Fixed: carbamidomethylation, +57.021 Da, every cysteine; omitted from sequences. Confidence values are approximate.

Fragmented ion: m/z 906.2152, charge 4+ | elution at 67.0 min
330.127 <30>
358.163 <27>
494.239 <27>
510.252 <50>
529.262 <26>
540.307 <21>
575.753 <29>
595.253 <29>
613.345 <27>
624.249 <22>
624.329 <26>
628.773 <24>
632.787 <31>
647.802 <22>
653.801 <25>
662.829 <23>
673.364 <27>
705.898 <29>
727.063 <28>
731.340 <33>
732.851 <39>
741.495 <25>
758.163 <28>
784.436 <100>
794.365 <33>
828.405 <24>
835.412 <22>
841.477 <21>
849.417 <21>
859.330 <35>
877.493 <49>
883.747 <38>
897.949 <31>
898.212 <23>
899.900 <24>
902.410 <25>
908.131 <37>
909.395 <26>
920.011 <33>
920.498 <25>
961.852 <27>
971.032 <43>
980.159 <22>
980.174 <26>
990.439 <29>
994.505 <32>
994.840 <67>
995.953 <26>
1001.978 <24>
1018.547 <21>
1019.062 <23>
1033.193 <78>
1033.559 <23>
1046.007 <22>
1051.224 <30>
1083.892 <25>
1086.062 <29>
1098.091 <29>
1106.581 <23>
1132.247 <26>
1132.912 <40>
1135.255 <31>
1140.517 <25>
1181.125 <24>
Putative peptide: none found
Precursor neutral mass: 3620.832 Da

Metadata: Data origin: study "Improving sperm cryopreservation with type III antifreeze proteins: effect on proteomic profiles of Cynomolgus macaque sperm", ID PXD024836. Recorded for this sample: organism: Macaca fascicularis; material: sperm. Digestion: trypsin. The spectra were recorded on timsTOF Pro.